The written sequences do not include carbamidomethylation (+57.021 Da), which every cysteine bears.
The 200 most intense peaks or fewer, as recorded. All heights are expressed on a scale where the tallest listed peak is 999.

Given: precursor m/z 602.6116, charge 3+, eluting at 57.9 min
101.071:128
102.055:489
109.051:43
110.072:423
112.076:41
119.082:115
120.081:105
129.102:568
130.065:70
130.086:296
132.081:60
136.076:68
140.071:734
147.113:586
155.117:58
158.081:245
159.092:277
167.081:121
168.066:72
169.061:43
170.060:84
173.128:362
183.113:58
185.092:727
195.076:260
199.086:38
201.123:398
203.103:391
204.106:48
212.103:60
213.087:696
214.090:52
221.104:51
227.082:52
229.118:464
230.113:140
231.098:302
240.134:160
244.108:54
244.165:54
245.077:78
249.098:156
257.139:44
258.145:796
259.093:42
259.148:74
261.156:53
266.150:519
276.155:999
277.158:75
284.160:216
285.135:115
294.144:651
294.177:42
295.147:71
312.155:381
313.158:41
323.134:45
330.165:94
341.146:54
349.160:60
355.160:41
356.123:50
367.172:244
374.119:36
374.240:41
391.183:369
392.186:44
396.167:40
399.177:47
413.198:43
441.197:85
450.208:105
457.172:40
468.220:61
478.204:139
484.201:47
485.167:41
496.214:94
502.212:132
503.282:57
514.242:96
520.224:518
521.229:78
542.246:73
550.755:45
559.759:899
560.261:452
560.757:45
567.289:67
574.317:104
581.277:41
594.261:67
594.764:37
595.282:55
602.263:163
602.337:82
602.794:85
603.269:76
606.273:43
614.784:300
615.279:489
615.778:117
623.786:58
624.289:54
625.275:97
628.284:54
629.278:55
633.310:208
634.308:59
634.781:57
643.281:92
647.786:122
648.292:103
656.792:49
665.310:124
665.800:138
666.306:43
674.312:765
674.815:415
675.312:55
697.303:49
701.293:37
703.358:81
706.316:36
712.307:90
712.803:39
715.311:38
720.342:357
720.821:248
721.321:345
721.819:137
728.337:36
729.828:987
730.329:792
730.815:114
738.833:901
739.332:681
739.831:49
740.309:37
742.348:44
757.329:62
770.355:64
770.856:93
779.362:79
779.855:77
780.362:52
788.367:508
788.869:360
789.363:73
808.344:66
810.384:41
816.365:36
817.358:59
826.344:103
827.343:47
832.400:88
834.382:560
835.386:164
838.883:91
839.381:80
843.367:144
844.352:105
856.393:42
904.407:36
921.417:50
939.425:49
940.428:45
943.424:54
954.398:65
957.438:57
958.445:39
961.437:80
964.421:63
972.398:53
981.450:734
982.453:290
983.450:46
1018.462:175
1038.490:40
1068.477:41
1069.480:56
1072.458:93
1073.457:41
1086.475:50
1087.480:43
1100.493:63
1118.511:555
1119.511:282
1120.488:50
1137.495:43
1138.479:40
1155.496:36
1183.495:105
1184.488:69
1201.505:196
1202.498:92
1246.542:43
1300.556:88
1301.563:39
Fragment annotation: y1 +K 147.113; y2 +E 276.155; y3 +D 391.183; y4 +E 520.224; y5 +I 633.310; y6 +S 720.342; y7 +N 834.382; y8 +F 981.450; y9 +H 1118.511; y9^2 559.759; y10^2 +Q 623.786; y11^2 +T 674.312; y12^2 +E 738.833; y13^2 +V 788.367; y14^2 +T 838.883; b2 +ET 231.098; b3 +V 330.165; b9 1086.475; y1-H2O 129.102; y1-NH3 130.086; y2-H2O 258.145; y2-NH3^2 130.065; y4-H2O 502.212; y7-H2O 816.365; y7-NH3 817.358; y8-NH3 964.421; y9-H2O 1100.493; y9-H2O^2 550.755; y10-H2O^2 614.784; y10-NH3^2 615.279; y11-H2O^2 665.310; y11-NH3^2 665.800; y12-H2O^2 729.828; y13-H2O^2 779.362; y13-NH3^2 779.855; b2-H2O 213.087; b3-H2O 312.155; b4-H2O 441.197; b5-H2O 542.246; b7-NH3 808.344; b9-H2O 1068.477; b10-H2O 1155.496; b13-NH3^2 757.329; a1 102.055; a2 203.103; int TV-CO 173.128; int TV-H2O 183.113; int TV 201.123; int TQ-H2O 212.103; int VE 229.118; int TQ 230.113; int ED 245.077; int HF-CO 257.139; int HF 285.135; int TQH-H2O 349.160; int TQH 367.172; int EDE 374.119; int HFN 399.177; int ETQH 496.214; int TQHF 514.242; immonium Q 101.071; immonium H 110.072; immonium F 120.081; a2 iso1 204.106; b2-H2O iso1 214.090; y2-H2O iso1 259.148; y2 iso1 277.158; b3-H2O iso1 313.158; y3 iso1 392.186; y4 iso1 521.229; y9^2 iso1 560.261; y10-NH3^2 iso1 615.778; y10^2 iso1 624.289; y5 iso1 634.308; y11-NH3^2 iso1 666.306; y11^2 iso1 674.815; y11^2 iso2 675.312; y12-H2O^2 iso1 730.329; y12^2 iso1 739.332; y12^2 iso2 739.831; y13-NH3^2 iso1 780.362; y13^2 iso1 788.869; y7 iso1 835.386; y14^2 iso1 839.381; y8 iso1 982.453; y8 iso2 983.450; b9 iso1 1087.480; y9 iso1 1119.511
Suggested sequence: ETVETQHFNSIEDEK (confidence 0.99)
Modifications: none
Elemental formula: C76H116N20O31
Calculated monoisotopic mass: 1804.8115 Da
Precursor error: +0.8 ppm
Cleavages seen: 14 of 14
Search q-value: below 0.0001
Protein match: Ankyrin-3 (ANK3, Q12955)
Position in protein: 3002-3016
Taxon: Homo sapiens
Order not shown by the fragments: none
Likely interfering peptide: WGEEEAELNK/2 at m/z 602.78, with b2 244.108; y2 261.156; y3 374.240; y4 503.282; y5 574.317; y6 703.358; y7 832.400; y9 1018.462

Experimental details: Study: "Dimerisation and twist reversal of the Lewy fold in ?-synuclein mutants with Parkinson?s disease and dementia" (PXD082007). The analysed material came from Homo sapiens. Peptides were produced with trypsin as the protease. Spectra were acquired by HCD fragmentation.